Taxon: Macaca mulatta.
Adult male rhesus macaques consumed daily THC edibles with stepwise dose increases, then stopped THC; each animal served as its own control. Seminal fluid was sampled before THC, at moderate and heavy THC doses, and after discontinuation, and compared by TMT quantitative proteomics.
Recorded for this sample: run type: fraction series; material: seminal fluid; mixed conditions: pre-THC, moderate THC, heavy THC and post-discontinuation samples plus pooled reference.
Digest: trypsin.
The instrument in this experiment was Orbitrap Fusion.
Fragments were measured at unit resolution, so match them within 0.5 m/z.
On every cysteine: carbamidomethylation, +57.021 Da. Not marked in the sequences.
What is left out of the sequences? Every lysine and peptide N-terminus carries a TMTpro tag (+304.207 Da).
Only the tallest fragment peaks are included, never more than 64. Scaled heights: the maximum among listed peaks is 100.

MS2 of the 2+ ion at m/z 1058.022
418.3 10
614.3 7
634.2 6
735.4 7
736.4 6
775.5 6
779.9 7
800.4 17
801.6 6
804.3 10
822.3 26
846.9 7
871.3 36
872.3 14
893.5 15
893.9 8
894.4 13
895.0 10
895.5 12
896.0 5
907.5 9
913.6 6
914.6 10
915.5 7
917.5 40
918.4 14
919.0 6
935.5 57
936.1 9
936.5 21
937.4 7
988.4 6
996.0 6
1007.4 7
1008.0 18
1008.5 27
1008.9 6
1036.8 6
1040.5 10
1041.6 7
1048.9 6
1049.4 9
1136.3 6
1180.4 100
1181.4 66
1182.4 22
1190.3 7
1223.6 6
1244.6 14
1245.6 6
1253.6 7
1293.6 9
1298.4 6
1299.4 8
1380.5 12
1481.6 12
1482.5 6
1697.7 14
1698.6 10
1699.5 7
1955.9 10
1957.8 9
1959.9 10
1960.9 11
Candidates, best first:
#1 ISETSLPPDMYECLR, probability 90%
Modified residues: only the fixed ones
Formula: C85[13C]7H148N20[15N]2O30S2
Monoisotopic mass: 2114.0349 Da
Matched intensity: 55%
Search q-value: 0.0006
Taxon: Macaca mulatta
Order taken from the database: S2-E3, P7-D9, M10-R15
Peak assignments:
* 1180.4 = y9
* 1181.4 = y9 13C
* 935.5 = b6
* 917.5 = b6-H2O
* 871.3 = y6
* 822.3 = b5
* 1697.7 = y14
* 1244.6 = b9
* 918.4 = b6-H2O 13C
* 872.3 = y6 13C
* 1380.5 = y11
* 1481.6 = y12
* 1698.6 = y14 13C
* 418.3 = b1
* 804.3 = b5-H2O
* 1293.6 = y10
* 907.5 = a6
* 735.4 = b4
* 1482.5 = y12 13C
* 1245.6 = b9 13C
* 634.2 = b3
* 1048.9 = p-H2O++